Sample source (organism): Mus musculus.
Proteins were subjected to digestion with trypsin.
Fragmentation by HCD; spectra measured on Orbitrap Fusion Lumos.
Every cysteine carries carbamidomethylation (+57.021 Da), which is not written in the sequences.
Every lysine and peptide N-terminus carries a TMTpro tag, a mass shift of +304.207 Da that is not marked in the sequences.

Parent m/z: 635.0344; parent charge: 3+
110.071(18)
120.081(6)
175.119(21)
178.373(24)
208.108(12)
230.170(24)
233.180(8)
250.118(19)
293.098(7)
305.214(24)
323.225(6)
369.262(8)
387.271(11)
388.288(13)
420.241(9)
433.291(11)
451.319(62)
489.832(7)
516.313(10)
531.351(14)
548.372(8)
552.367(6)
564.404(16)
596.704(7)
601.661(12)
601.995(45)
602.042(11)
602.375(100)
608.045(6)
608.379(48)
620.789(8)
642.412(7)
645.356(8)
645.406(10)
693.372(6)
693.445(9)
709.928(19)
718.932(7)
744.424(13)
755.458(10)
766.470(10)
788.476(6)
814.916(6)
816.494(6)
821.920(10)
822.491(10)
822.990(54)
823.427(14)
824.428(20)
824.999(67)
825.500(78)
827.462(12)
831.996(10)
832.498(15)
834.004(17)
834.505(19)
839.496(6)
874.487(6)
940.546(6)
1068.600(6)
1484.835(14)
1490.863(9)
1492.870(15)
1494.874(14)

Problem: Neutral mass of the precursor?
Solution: 1902.081 Da, from (m/z − 1.00728) × 3.

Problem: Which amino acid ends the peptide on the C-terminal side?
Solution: Arginine, symbol R.

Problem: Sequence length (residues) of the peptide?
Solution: Its length is 10 residues.

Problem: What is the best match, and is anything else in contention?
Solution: KQIT(+79.97)VEELVR (0.99)

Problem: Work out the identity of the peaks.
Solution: precursor-H3PO4³⁺ 602.375; whole tag 305.214; y1 175.119; b7-H3PO4²⁺ 709.928; b4-H3PO4²⁺ 531.351; y6 744.424; y7-H3PO4 827.462; b2²⁺ 433.291; y3 387.271; b8-H3PO4²⁺ 766.470; b6-H3PO4²⁺ 645.406; y4 516.313; b1²⁺ 369.262; y5 645.356; b3²⁺ 489.832; y8-H3PO4 940.546; y9-H3PO4 1068.600

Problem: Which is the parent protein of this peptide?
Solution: Plectin (Plec, Q9QXS1), residues 4034 to 4043.

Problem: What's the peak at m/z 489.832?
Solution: m/z: 489.832 | Ion: b3²⁺ | Description: the first 3 residues (KQI), charge 2+

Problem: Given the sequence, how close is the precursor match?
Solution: The expected m/z is 635.0352, making the error -1.2 ppm.

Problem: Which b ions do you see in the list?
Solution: b1, b2 and b3.